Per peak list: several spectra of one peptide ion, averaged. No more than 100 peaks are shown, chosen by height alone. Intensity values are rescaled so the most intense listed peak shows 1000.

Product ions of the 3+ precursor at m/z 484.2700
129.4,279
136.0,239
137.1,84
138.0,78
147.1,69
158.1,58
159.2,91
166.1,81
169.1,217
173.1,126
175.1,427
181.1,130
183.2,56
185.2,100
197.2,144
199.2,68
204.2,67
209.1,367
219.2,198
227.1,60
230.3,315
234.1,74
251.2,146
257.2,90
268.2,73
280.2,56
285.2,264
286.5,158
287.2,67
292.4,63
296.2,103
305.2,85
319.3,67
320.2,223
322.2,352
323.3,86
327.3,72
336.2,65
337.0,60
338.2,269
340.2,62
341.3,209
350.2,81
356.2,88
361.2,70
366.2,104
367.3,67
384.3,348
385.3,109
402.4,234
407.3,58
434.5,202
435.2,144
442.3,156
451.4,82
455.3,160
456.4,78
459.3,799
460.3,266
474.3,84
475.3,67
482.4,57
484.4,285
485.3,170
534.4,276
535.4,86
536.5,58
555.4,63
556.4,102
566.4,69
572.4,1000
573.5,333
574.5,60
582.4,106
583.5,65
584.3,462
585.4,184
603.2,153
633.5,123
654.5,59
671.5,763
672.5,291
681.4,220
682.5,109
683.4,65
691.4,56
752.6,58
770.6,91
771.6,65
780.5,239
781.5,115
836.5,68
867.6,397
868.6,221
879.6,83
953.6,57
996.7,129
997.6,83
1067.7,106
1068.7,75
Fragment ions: 175.1 y(1); 322.2 y(2); 459.3 y(3); 230.3 y(3)^2; 572.4 y(4); 671.5 y(5); 770.6 y(6); 867.6 y(7); 434.5 y(7)^2; 996.7 y(8); 1067.7 y(9); 534.4 y(9)^2; 603.2 y(10)^2; 384.3 b(3); 455.3 b(4); 584.3 b(5); 681.4 b(6); 341.3 b(6)^2; 780.5 b(7); 879.6 b(8); 158.1 y(1)-NH3; 305.2 y(2)-NH3; 442.3 y(3)-NH3; 555.4 y(4)-NH3; 654.5 y(5)-NH3; 566.4 b(5)-H2O; 219.2 a(2); 556.4 a(5) or b(10)-H2O^2; 385.3 b(3)+i; 460.3 y(3)+i; 573.5 y(4)+i; 585.4 b(5)+i; 672.5 y(5)+i; 682.5 b(6)+i; 781.5 b(7)+i; 868.6 y(7)+i; 997.6 y(8)+i; 1068.7 y(9)+i
Call: VFHAEPVVLHFR
Est. probability: 99%
Other candidates: none found
Modifications: none
Calculated monoisotopic mass: 1449.7881 Da
Intensity explained: 58%
Order not fixed by the main ion series: V1-F2

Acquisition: Sample from Zea mays. Spectra were acquired by HCD fragmentation. Fragment masses are of low resolution, good to about 0.5 m/z.